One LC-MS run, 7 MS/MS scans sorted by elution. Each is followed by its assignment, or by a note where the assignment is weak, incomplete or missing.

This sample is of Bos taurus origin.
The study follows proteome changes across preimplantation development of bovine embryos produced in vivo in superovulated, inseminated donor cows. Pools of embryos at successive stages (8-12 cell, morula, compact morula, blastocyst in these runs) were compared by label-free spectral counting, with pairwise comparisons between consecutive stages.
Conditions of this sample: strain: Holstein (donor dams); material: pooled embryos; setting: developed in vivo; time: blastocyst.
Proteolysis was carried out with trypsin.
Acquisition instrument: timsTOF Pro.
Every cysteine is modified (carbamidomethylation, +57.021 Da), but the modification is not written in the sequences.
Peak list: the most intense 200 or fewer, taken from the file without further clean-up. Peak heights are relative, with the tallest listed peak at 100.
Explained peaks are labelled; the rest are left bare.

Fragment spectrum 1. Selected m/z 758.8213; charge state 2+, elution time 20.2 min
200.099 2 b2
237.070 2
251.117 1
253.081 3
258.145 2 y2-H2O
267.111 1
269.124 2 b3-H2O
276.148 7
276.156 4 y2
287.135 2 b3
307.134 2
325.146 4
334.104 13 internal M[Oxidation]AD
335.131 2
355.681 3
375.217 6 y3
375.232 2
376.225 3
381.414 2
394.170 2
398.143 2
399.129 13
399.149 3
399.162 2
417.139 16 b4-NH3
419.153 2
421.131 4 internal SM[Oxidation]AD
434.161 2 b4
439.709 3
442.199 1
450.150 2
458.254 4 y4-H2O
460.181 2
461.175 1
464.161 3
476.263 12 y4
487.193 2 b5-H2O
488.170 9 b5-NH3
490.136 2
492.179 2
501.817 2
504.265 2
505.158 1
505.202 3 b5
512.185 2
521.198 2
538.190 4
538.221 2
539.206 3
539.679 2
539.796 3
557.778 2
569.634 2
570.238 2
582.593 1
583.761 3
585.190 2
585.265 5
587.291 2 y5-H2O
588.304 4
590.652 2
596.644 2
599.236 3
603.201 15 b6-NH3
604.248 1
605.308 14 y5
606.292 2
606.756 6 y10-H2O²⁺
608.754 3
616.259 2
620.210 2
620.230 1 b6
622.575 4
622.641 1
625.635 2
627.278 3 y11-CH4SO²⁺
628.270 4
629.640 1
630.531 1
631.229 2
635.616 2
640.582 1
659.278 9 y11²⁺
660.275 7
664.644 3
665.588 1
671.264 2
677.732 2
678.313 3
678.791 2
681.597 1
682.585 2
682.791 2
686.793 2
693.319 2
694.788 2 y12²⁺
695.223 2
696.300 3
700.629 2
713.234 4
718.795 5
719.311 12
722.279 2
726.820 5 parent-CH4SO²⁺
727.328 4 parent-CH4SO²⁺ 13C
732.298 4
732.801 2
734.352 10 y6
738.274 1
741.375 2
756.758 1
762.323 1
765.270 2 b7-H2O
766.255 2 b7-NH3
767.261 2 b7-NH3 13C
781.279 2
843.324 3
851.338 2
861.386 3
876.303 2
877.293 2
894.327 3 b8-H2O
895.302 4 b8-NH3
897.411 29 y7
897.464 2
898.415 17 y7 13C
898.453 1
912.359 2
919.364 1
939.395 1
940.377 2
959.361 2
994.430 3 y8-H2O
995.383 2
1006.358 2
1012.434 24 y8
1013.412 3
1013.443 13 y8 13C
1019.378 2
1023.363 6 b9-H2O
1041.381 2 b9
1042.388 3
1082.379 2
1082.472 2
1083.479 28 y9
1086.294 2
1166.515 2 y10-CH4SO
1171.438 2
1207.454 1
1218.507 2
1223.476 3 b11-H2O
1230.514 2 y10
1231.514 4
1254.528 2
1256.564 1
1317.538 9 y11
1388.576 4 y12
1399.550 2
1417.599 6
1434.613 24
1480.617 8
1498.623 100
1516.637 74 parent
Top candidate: QASM[Oxidation]ADYEETVEK
How sure: 99%
PTMs: oxidation on M4
Chemical formula: C62H97N15O27S
Explained intensity: 48%
Backbone bonds with an ion: 11 of 12
Protein: Alpha-aminoadipic semialdehyde dehydrogenase (ALDH7A1, Q2KJC9)

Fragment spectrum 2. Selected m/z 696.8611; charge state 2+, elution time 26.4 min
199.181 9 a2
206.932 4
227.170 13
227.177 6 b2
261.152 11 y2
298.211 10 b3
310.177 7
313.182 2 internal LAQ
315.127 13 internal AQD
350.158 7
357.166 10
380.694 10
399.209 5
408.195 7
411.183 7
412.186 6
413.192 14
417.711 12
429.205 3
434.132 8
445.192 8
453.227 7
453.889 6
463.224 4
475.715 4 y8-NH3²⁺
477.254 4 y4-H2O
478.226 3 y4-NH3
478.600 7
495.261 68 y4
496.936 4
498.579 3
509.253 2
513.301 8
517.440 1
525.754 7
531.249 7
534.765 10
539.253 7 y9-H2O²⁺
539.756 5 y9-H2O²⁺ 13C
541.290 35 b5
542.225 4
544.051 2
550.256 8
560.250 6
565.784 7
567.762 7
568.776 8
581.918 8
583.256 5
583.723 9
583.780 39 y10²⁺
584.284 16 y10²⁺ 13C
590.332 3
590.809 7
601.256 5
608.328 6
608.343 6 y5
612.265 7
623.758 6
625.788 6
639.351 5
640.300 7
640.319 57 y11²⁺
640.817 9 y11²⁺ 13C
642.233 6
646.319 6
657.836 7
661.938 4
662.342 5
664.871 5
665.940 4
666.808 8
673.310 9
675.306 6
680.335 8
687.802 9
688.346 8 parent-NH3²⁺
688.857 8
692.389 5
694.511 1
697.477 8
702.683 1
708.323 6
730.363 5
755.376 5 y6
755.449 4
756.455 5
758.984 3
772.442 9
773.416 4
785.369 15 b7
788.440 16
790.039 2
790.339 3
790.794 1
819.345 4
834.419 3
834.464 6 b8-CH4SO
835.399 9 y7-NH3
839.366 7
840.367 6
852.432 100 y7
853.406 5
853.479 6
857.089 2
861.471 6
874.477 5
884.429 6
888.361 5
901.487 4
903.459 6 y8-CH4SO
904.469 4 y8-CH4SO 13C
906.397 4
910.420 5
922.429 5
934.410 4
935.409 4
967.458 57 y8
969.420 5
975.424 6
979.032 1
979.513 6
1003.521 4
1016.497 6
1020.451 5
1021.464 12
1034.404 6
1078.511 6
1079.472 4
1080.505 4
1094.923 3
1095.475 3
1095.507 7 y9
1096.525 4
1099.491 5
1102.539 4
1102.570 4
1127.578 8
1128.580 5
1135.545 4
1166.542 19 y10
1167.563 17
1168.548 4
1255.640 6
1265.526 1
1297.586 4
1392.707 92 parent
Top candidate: ILAQDPM[Oxidation]LPHNK
How sure: 99%
PTMs: oxidation on M7
Chemical formula: C61H101N17O18S
Explained intensity: 48%
Backbone bonds with an ion: 9 of 11
Protein: Cadherin-1 (CDH1, A6QLC4)

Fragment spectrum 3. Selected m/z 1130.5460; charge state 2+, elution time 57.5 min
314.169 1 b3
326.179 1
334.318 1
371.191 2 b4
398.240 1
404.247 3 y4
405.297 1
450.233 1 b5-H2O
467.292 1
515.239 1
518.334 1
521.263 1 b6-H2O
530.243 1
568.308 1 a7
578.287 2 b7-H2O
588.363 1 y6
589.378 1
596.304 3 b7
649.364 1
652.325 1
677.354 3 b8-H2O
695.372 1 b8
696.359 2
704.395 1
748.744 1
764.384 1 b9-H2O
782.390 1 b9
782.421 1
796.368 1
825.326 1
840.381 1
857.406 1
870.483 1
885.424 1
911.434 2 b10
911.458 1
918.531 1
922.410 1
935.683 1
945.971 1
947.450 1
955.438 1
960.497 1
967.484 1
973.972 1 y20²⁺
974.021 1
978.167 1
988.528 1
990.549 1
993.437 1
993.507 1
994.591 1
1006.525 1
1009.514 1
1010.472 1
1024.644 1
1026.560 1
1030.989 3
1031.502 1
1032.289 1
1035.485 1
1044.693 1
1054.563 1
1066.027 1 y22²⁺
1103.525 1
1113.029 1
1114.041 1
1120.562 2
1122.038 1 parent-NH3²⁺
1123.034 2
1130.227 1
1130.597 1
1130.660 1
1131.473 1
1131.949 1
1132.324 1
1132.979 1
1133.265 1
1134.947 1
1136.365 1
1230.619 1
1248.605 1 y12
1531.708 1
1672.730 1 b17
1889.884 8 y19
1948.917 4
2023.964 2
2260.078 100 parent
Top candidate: EALGPAGVSETENSSQDALGLSK
How sure: 90%
PTMs: none
Chemical formula: C93H154N26O39
Explained intensity: 71%
Backbone bonds with an ion: 10 of 22
Protein: PTPRF interacting protein alpha 1 (PPFIA1, F1MD37)

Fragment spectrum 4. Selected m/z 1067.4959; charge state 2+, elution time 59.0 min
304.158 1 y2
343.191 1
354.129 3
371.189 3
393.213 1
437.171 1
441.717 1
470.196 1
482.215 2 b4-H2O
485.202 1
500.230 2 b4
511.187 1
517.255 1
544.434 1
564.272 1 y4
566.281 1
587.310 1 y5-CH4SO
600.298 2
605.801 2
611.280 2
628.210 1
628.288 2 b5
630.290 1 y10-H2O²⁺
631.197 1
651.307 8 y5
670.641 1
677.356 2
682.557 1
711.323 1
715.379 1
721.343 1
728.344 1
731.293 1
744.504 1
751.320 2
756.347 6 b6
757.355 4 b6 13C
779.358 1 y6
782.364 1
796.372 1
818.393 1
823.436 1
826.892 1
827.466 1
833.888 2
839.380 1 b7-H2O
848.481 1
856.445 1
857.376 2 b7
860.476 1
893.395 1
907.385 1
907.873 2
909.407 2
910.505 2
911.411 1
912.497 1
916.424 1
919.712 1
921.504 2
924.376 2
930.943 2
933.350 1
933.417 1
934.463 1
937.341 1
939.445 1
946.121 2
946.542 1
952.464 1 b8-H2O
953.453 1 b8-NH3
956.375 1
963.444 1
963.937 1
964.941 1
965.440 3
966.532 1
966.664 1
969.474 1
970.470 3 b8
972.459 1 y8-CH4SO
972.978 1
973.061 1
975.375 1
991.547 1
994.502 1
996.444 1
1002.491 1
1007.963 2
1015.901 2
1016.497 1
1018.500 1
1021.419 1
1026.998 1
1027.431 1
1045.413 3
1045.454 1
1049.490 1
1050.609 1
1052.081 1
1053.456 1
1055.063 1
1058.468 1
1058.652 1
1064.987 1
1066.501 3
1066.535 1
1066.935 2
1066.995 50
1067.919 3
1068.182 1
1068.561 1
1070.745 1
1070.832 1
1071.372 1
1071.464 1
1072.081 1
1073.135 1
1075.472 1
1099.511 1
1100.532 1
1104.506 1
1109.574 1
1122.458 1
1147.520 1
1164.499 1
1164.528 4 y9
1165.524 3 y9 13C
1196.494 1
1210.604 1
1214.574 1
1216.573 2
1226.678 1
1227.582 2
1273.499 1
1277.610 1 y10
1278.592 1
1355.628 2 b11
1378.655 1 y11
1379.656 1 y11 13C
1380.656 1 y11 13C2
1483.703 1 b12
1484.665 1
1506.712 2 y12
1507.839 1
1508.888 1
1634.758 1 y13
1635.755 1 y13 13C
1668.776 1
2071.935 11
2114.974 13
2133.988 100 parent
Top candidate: EQELQQTLQQEQSM[Oxidation]LER
How sure: 98%
PTMs: oxidation on M14
Chemical formula: C86H144N26O35S
Explained intensity: 44%
Backbone bonds with an ion: 9 of 16
Protein: Plectin (PLEC, A0A3Q1MRS3)

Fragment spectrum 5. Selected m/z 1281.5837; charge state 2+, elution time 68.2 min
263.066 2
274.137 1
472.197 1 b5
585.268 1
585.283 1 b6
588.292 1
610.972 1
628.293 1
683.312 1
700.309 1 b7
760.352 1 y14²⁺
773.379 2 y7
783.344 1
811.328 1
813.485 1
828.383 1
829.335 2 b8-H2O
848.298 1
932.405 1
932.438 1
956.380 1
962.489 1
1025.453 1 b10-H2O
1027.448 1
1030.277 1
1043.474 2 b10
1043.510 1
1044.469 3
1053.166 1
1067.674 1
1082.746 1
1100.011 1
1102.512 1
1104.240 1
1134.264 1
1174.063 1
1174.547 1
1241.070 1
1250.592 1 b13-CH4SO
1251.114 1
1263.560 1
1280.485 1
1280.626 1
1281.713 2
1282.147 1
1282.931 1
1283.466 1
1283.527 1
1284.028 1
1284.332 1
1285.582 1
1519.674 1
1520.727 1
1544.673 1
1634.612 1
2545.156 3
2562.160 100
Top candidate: ESGPTLDM[Oxidation]PVPSSFNDVGQDGQLR
How sure: 60%
Alternative assignments: other [40%]

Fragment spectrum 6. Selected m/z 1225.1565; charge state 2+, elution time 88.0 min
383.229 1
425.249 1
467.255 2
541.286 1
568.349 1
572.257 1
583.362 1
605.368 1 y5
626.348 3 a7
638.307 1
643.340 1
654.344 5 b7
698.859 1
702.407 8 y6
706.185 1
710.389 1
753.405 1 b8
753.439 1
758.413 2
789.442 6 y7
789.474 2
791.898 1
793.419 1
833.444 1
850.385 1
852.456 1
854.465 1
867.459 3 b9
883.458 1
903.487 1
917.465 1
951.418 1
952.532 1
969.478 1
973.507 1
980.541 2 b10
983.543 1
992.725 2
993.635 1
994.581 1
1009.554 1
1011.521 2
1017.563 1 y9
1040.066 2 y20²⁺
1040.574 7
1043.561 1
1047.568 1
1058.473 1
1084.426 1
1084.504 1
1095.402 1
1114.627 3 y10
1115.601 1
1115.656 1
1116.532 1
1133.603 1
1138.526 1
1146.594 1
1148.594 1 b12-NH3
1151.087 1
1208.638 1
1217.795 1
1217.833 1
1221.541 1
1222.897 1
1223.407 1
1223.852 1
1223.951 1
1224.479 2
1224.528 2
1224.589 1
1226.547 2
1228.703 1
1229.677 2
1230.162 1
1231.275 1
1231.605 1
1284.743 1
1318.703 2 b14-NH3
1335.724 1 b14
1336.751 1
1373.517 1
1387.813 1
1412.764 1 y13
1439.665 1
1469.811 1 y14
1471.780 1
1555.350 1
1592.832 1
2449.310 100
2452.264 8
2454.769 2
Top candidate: LAADPSVVNLGQGLPDISPPVYVK
How sure: 90%
PTMs: none
Chemical formula: C112H181N27O34
Explained intensity: 18%
Backbone bonds with an ion: 11 of 23

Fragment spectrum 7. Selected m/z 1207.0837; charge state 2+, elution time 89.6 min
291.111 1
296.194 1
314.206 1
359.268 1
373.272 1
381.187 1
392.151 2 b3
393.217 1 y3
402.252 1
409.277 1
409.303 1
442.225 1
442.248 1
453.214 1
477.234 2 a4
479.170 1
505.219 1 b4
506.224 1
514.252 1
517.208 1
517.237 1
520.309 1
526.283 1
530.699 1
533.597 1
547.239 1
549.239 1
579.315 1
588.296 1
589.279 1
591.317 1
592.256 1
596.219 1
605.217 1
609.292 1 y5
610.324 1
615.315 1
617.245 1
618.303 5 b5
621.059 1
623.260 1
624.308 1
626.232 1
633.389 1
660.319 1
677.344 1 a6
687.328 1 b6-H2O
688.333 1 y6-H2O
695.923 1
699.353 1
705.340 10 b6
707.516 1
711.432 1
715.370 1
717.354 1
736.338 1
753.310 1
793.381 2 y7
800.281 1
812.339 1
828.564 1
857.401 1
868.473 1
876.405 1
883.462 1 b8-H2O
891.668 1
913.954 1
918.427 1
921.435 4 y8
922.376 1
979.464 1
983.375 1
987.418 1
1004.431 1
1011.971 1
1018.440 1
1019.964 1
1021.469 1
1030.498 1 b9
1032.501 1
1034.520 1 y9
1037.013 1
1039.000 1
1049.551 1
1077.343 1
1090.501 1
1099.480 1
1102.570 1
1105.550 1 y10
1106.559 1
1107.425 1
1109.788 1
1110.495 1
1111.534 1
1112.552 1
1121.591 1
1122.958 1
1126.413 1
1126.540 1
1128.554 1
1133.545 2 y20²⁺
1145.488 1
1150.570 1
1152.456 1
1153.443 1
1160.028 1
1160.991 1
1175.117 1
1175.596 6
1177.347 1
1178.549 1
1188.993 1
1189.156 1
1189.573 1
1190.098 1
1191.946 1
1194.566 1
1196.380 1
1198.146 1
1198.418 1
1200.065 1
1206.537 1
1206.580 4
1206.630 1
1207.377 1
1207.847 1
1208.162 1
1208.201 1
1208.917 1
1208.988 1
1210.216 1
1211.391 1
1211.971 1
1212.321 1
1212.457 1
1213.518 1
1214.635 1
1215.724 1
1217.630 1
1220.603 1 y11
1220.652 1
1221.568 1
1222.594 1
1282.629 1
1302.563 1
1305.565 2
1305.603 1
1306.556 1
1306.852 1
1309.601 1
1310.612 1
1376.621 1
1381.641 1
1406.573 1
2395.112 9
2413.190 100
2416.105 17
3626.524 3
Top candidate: FEDLLSPVEYDALQSPSEAFR
How sure: 90%
PTMs: none
Chemical formula: C109H161N25O37
Explained intensity: 15%
Backbone bonds with an ion: 13 of 20
Protein: Polymerase (RNA) I polypeptide E, 53kDa (POLR1E, Q3SZ29)